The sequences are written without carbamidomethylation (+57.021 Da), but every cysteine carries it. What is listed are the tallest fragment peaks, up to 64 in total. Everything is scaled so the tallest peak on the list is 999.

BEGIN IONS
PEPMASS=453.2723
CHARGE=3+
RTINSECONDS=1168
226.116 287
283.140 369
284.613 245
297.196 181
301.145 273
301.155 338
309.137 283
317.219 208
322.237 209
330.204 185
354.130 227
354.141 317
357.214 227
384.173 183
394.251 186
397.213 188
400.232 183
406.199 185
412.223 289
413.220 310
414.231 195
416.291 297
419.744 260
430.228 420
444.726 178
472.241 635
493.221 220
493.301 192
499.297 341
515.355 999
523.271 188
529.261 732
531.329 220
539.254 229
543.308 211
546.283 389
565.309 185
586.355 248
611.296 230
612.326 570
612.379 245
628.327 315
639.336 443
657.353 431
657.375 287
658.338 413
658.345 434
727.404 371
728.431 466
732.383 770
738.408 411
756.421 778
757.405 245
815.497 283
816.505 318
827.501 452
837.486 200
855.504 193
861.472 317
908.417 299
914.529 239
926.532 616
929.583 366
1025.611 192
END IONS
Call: SVKDLDGKVVAVK, probability 99%
Modifications: none; Molecular formula: C60H108N16O19; Calculated monoisotopic mass: 1356.7977 Da; Error: -1.9 ppm; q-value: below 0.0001; Source protein: Glutamine-binding periplasmic protein (glnH, P0AEQ5); Organism: Escherichia coli; Precursor neutral mass: 1356.795 Da
Identified fragments:
- 297.196: b3-H2O
- 317.219: y3
- 412.223: b4-H2O
- 413.220: b8-H2O++
- 416.291: y4
- 430.228: b4
- 515.355: y5
- 543.308: b5
- 586.355: y11++
- 658.338: b6
- 815.497: y8
- 1025.611: y10-H2O

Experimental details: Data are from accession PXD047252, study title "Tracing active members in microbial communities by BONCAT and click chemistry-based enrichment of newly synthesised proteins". Species listed for the study: Saccharomyces cerevisiae and Escherichia coli str. K-12 substr. W3110. The proteins had been digested by trypsin. Measured on Bruker Daltonics timsTOF series.